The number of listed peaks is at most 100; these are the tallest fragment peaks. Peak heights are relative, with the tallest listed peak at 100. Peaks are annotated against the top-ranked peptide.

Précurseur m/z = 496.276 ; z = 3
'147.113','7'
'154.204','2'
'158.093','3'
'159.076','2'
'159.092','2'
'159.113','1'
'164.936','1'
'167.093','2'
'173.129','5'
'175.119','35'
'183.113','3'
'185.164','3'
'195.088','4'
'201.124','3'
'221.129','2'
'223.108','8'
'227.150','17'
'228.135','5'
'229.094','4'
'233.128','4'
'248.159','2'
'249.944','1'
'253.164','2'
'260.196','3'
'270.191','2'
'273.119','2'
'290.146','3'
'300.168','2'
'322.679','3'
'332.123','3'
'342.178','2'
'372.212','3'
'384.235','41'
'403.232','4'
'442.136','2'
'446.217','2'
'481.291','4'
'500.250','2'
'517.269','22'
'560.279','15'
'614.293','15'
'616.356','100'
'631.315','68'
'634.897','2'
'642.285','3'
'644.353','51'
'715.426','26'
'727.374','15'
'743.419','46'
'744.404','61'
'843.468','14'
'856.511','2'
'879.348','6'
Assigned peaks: 158.093 is y1-17, 175.119 is y1, 228.135 is int. IN, 229.094 is int. NN, 253.164 is b2-17, 270.191 is b2, 273.119 is y2-17, 290.146 is y2, 322.679 is b5(2+), 342.178 is int. INN, 372.212 is b6(2+), 384.235 is b3, 403.232 is y3, 481.291 is b4, 500.250 is y4-17, 517.269 is y4, 614.293 is y5-17, 616.356 is a5, 631.315 is y5, 644.353 is b5, 715.426 is a6, 727.374 is y6-17, 743.419 is b6, 744.404 is y6, 843.468 is y7, 856.511 is b7
Best hit: LRNPYVINNLDR [secure, 99%]
Modifications: none
Calculated monoisotopic mass: 1485.8052 Da
Share of listed intensity explained: 83%
Cleavages seen: 10 of 11
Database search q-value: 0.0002
Protein match: Inositol hexakisphosphate and diphosphoinositol-pentakisphosphate kinase (F46F11.1, P91309)
Protein positions: 91-102
Precursor neutral mass: 1485.806 Da
Stretches of unproven order: L1-R2

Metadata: Sampled organism(s): Caenorhabditis elegans. Sample details: material: whole worm lysate, RNA bait pulldown; time: gravid adult; medium: NGM plates with E. coli HB101. Digestion was done with trypsin. The peptides were measured on Q Exactive. Multiply charged fragments may be listed at their singly charged m/z, since the data were charge-deconvoluted.